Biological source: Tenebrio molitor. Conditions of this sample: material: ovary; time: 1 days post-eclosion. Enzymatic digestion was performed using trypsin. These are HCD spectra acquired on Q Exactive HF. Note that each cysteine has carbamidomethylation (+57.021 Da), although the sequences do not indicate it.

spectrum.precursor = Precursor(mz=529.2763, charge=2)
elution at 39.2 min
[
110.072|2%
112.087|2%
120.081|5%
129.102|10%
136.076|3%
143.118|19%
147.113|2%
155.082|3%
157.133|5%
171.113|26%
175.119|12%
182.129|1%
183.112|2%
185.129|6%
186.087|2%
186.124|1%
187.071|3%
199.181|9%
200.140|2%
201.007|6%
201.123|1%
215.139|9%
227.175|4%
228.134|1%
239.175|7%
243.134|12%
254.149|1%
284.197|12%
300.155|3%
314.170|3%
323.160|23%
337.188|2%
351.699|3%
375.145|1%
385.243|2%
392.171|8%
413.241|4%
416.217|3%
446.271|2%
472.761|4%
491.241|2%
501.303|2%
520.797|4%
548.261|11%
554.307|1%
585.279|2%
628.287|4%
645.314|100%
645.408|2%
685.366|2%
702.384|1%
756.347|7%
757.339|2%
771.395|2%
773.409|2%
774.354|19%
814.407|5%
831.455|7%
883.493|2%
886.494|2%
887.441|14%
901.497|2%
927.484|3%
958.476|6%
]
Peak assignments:
175.119 y1
392.171 y3
491.241 y4
548.261 y5
645.314 y6
323.160 y6^2+
774.354 y7
887.441 y8
958.476 y9
171.113 b2
284.197 b3
413.241 b4
375.145 y3-NH3
628.287 y6-NH3
756.347 y7-H2O
143.118 a2
385.243 a4
155.082 internal-PG
157.133 internal-AI-CO
185.129 internal-AI
215.139 internal-IE-CO
243.134 internal-IE
254.149 internal-PGV
314.170 internal-AIE
112.087 imm(R-NH3)
Hits: {"VAIEPGVGCR": "very high"}
Chemical formula: C44H76N14O14S | Calculated mass: 1056.5386 Da | Mass error: -0.5 ppm | Matched intensity: 72% | Organism: Tenebrio molitor | Order not fixed by the main ion series: G8-C9